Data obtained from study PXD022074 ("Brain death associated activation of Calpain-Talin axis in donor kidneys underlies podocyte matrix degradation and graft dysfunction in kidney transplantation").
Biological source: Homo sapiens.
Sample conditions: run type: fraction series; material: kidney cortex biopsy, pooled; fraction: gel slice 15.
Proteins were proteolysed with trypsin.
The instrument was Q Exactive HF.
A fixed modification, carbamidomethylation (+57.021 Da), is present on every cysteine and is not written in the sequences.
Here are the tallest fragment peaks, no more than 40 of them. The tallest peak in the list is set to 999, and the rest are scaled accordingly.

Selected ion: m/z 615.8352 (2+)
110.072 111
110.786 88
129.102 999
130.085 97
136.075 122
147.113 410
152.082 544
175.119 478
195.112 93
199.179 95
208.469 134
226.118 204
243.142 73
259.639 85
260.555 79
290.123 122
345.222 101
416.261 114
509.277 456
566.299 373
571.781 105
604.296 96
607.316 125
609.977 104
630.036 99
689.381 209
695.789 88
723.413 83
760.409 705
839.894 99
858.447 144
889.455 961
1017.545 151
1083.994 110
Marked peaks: 889.455 y8, 760.409 y7, 175.119 y1, 509.277 y9(2+), 566.299 y10(2+), 689.381 y6, 1017.545 y9, 607.316 prec-NH3(2+), 416.261 y4, 345.222 y3
Match: VNKEACLAGLR
Conf.: confident, 99%
Other possibilities: n/a
Calculated mass: 1229.6550 Da
Matched intensity: 47%
Cleavages seen: 8 of 10
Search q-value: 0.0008
Species: Homo sapiens
Stretches of unproven order: C6-L7, G9-L10